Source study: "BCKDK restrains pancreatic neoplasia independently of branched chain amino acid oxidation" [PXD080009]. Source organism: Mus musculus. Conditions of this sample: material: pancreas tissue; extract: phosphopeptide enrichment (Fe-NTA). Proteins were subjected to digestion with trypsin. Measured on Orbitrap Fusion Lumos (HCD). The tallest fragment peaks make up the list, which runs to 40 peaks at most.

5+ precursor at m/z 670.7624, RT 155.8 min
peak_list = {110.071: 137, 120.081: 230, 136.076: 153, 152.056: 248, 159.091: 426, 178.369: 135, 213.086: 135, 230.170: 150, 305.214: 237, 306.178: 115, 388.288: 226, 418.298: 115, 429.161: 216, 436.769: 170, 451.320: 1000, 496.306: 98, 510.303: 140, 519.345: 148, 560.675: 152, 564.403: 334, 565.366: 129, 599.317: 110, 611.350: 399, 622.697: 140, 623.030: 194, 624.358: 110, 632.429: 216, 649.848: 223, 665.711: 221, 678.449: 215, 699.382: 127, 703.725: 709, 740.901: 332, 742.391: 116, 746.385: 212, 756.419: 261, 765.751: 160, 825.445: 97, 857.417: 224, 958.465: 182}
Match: (+304.21)-FIIHGFIDK(+304.21)GEENWVVDMC(+57.02)K(+304.21), probability 98%
Modified residues: a TMTpro tag on the N-terminus, a TMTpro tag on K9, carbamidomethylation on C19 and a TMTpro tag on K20; Molecular formula: C135[13C]21H240N30[15N]6O40S2; Calculated mass: 3348.7821 Da; Share of listed intensity explained: 58%; Bond coverage: 14 of 19; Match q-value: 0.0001; Organism: Mus musculus; Order taken from the database: F1-I2, H4-G5, I7-D8, G10-E11
Fragment assignments:
110.071  imm(H)
120.081  imm(F)
159.091  imm(W)
305.214  cleaved tag
306.178  y2++
436.769  b5++
451.320  y1
510.303  b6++
560.675  b9+++
565.366  b2
611.350  y2
622.697  b11+++
623.030  b11+++ 13C
624.358  b8++
665.711  b12+++
678.449  b3
703.725  b13+++
742.391  y3
765.751  b14+++
857.417  y4